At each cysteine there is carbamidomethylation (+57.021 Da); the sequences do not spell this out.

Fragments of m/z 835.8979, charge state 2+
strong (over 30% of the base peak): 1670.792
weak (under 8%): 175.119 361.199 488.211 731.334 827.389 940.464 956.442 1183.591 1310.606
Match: SREDGSVPQPQEWR, probable
Chemical formula: C70H107N23O25 | Intensity explained: 100% | Observed mass: 1669.781 Da | Residues whose order the peaks leave open: S1-D4, G5-V7, P8-Q9, P10-E12
Matched peaks: 175.119 is y1 | 361.199 is y2 | 488.211 is b4 | 731.334 is b7 | 827.389 is precursor-NH3++ | 940.464 is y7 | 956.442 is b9 | 1183.591 is y10 | 1310.606 is b12 | 1670.792 is precursor

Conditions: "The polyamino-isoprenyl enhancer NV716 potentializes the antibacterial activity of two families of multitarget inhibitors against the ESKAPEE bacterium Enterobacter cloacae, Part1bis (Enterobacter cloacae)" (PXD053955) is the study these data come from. Source organism: Enterobacter cloacae. Conditions of this sample: strain: ATCC 23355; material: cell lysate; extract: streptavidin enrichment of click-labelled proteins. Protein digestion was performed with trypsin. The peptides were measured on Q Exactive Plus. Note that fragments of known charge are reported as if singly charged.